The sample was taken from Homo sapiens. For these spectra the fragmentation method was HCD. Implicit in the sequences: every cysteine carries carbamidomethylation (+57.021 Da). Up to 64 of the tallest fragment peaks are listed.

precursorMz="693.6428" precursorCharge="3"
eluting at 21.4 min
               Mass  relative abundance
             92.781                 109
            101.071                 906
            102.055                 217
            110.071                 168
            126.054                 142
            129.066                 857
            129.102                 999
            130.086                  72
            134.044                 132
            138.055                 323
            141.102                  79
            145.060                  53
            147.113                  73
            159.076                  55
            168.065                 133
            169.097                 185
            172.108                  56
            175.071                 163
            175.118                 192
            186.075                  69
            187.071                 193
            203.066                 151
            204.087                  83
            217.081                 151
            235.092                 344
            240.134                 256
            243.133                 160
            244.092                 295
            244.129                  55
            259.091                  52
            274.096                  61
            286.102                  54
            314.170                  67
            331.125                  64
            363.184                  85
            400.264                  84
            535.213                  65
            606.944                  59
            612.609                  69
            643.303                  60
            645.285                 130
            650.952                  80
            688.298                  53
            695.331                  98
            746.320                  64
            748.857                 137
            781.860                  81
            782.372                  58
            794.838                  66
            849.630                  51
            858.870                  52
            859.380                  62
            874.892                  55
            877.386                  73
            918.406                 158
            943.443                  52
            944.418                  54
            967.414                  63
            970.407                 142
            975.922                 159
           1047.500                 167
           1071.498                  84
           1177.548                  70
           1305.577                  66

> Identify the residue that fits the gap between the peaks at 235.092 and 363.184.
The peaks are 128.092 apart, matching lysine (K) with residue mass 128.095.

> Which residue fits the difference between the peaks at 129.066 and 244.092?
Gap: 115.026 | Match: aspartate (D) | Residue mass: 115.027

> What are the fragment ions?
  134.044 y1 +D
  235.092 y2 +T
  363.184 y3 +K
  877.386 y7
  1047.500 y9 +GI
  1305.577 y11 +EE
  781.860 y13^2+ +EK
  874.892 y15^2+ +GE
  918.406 y16^2+ +S
  612.609 y16^3+
  975.922 y17^2+ +D
  650.952 y17^3+
  129.066 b2 +GA
  244.092 b3 +D
  331.125 b4 +S
  858.870 b16^2+
  217.081 y2-H2O
  746.320 y6-NH3
  859.380 y7-H2O
  967.414 y17-NH3^2+
  101.071 a2
  145.060 SG internal
  159.076 AD-CO internal
  175.071 DS-CO internal
  187.071 AD internal
  203.066 DS internal
  244.129 DK internal
  259.091 EE internal
  102.055 imm(E)

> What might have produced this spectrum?
GADSGEEKEEGINREDKTD, probability 99%